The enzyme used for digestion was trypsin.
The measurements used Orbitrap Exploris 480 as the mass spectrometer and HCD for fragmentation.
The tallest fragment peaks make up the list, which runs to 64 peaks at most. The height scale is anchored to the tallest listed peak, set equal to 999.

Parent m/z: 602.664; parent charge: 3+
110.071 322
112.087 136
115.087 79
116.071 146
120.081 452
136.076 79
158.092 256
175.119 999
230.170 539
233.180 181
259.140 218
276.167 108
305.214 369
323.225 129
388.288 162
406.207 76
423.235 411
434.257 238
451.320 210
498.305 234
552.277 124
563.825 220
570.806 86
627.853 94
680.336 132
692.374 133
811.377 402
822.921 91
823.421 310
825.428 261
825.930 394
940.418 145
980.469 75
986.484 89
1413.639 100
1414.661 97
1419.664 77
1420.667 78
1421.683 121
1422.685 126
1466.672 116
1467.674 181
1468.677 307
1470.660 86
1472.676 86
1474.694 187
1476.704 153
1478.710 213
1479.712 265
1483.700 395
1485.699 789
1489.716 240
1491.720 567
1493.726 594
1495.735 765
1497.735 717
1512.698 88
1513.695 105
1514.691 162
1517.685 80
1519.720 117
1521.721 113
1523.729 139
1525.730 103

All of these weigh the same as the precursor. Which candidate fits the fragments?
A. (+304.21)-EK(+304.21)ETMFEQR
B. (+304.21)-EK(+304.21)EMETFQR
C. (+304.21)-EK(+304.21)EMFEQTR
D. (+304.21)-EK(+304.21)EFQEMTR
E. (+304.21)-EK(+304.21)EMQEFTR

Answer: E

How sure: very high, 99%
Marked peaks: 112.087 = immonium R-NH3 | 120.081 = immonium F | 158.092 = y1-NH3 | 175.119 = y1 | 259.140 = y2-NH3 | 276.167 = y2 | 305.214 = tag ion | 406.207 = y3-NH3 | 423.235 = y3 | 434.257 = b1 | 498.305 = b3^2 | 552.277 = y4 | 563.825 = b4^2 | 627.853 = b5^2 | 680.336 = y5 | 692.374 = b6^2 | 811.377 = y6 | 940.418 = y7